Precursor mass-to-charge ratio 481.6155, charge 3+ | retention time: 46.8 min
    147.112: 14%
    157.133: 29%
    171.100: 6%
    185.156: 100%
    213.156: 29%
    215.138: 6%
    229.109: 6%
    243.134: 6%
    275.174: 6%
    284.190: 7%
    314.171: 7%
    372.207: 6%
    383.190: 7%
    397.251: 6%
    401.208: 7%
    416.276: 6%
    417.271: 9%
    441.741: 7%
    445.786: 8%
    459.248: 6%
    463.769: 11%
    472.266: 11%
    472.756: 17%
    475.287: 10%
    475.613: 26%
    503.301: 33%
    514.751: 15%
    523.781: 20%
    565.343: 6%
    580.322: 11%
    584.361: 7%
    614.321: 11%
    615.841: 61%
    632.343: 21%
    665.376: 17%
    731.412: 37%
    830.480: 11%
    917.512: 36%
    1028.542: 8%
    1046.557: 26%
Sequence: LVALESVVEPMKK
How sure: secure
Other contenders: none found
Calculated monoisotopic mass: 1441.8214 Da | Precursor mass error: +2.2 ppm | Protein match: DnaK family protein (TGME49_226830, S8F106) | Location: 769-781 | Taxon: Toxoplasma gondii
Identified fragments:
    147.112: 14% y1+
    157.133: 29% ?
    171.100: 6% ?
    185.156: 100% ?
    213.156: 29% ?
    215.138: 6% int(LE-CO)
    229.109: 6% ?
    243.134: 6% int(LE)
    275.174: 6% ?
    284.190: 7% ?
    314.171: 7% int(ALE)
    372.207: 6% ?
    383.190: 7% ?
    397.251: 6% ?
    401.208: 7% ?
    416.276: 6% ?
    417.271: 9% ?
    441.741: 7% ?
    445.786: 8% ?
    459.248: 6% ?
    463.769: 11% ?
    472.266: 11% ?
    472.756: 17% ?
    475.287: 10% ?
    475.613: 26% p-H2O+++
    503.301: 33% y4+
    514.751: 15% ?
    523.781: 20% y9++
    565.343: 6% ?
    580.322: 11% y10++
    584.361: 7% ?
    614.321: 11% ?
    615.841: 61% y11++
    632.343: 21% y5+
    665.376: 17% y12++
    731.412: 37% y6+
    830.480: 11% y7+
    917.512: 36% y8+
    1028.542: 8% y9-H2O+
    1046.557: 26% y9+

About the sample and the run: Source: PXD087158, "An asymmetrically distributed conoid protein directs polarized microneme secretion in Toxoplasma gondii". The analysed material came from Toxoplasma gondii ME49. Proximity-labelling proteomics in Toxoplasma gondii to map protein neighbourhoods of the inner conoid. CF5-TurboID samples were compared with cytosolic TurboID controls, and N- and C-terminal ICAT TurboID fusions were compared with matching controls, with two to three biological replicates each. Conditions of this sample: extract: streptavidin enrichment of biotinylated proteins, in-gel tryptic digest. Peptides were generated by digestion with trypsin.